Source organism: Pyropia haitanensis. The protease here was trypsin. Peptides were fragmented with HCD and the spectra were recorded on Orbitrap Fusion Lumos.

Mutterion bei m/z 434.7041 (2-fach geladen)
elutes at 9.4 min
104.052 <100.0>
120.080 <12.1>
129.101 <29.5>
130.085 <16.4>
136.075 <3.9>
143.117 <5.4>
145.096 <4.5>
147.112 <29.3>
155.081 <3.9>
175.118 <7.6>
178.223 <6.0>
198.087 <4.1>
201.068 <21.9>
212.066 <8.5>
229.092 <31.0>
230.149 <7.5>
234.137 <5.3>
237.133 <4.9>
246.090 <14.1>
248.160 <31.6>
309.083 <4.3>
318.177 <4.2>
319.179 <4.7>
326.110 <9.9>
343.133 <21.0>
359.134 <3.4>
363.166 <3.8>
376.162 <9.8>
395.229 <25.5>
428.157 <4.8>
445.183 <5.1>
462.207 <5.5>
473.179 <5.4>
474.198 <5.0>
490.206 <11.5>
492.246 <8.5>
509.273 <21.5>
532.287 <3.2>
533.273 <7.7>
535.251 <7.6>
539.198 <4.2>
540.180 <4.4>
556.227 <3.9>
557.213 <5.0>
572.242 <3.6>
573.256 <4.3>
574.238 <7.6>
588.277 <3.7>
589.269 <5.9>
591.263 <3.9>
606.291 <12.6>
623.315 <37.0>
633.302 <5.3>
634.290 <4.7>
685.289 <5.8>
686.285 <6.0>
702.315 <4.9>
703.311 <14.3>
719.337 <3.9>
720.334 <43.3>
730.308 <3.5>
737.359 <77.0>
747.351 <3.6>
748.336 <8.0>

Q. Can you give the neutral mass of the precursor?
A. Result 867.394 Da; calc: (m/z − 1.00728) × 2.

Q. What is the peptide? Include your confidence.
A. MNNNFTK
Est. probability: 0.99

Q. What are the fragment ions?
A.
ion	m/z
Imm-M	104.052
Imm-F	120.080
y1-H2O	129.101
y1-NH3	130.085
y1	147.112
int(NN)	229.092
y2-H2O	230.149
b2	246.090
y2	248.160
int(NNN)	343.133
int(NFT)	363.166
int(NNF)	376.162
y3	395.229
int(NNNF)	490.206
y4-NH3	492.246
y4	509.273
y5-NH3	606.291
y5	623.315
y6-NH3	720.334
y6	737.359

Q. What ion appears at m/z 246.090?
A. The annotation at m/z 246.090 is b2, which stands for the first 2 residues (MN), charge 1+.

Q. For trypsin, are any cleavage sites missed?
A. Zero.